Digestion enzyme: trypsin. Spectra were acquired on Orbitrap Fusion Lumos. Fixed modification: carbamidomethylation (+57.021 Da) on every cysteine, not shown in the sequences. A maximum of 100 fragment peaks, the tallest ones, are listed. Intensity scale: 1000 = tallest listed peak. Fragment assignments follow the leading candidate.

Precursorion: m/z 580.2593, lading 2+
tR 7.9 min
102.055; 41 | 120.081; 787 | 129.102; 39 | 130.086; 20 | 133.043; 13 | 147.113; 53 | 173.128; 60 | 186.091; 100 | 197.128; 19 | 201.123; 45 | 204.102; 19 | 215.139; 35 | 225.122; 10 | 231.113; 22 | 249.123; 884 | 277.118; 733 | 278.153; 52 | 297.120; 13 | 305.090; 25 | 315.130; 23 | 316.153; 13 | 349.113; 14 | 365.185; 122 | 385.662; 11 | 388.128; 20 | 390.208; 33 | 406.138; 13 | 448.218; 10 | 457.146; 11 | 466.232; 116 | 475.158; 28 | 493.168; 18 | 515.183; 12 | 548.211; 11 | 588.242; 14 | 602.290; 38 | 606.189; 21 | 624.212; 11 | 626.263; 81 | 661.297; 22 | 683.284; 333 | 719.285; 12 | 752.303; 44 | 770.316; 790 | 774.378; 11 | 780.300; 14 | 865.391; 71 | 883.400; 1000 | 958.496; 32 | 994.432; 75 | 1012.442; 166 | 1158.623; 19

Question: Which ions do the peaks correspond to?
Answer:
102.055 → imm. E
120.081 → imm. F
129.102 → y_1-H2O
130.086 → y_1-NH3
133.043 → imm. C(cam)
147.113 → y_1
173.128 → int(LS-CO)
201.123 → int(LS)
249.123 → a_2
277.118 → b_2
278.153 → y_2
305.090 → int(SGC)
365.185 → y_3
385.662 → y_7++
406.138 → int(SGCT)
448.218 → y_4-H2O
466.232 → y_4
626.263 → y_5
683.284 → y_6
752.303 → y_7-H2O
770.316 → y_7
865.391 → y_8-H2O
883.400 → y_8
994.432 → y_9-H2O
1012.442 → y_9

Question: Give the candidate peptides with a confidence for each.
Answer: {"FELSGCTSMK": "99%"}